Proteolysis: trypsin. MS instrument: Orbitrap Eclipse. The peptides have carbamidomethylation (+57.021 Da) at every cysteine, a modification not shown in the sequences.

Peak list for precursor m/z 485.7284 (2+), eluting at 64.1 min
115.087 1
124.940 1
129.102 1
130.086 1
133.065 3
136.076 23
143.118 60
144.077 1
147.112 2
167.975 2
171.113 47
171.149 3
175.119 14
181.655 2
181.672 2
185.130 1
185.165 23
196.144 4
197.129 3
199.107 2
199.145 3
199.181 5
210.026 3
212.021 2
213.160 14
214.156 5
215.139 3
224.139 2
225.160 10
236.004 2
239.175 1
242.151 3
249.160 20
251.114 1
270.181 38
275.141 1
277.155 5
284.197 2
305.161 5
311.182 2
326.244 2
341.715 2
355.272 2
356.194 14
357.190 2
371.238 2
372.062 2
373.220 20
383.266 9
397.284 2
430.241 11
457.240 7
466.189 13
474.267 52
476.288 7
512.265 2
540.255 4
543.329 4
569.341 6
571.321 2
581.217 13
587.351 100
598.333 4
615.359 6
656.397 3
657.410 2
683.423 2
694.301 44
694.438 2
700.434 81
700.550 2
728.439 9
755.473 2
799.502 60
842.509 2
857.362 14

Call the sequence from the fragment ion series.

The uncharged mass of the precursor at m/z 485.7284 (2+) is 969.442 Da.

y ions in order from the C-terminus, measured from water plus a proton (19.018):
y1 175.119: +156.101 = R
y3 466.189: +291.070 = a gap, perhaps C(+57.02) + M
y4 581.217: +115.028 = D
y5 694.301: +113.084 = L/I
y6 857.362: +163.061 = Y
How far from the last y ion to MH+? 113.09 = L/I

Combined: LYLD<gap 291.070>R. These steps give only the mass of each gap. Leu and Ile weigh the same, so both are written L.

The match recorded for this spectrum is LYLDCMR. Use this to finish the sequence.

The gap of 291.070 is C(cam)M, calculated 291.071.
The whole peptide comes to 969.441 Da, against 969.442 measured.

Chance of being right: 0.99
Interpreted peaks: imm Y (136.076) | y1 (175.119) | a2 (249.160) | b2 (277.155) | y3 (466.189) | y4 (581.217) | y5 (694.301) | y6 (857.362)
Looks chimeric with: AVVLITPTR, 2+, precursor 485.31. Ions: b2 (171.113) | b3 (270.181) | y3 (373.220) | b4 (383.266) | y4 (474.267) | y5 (587.351) | y6 (700.434) | y7 (799.502)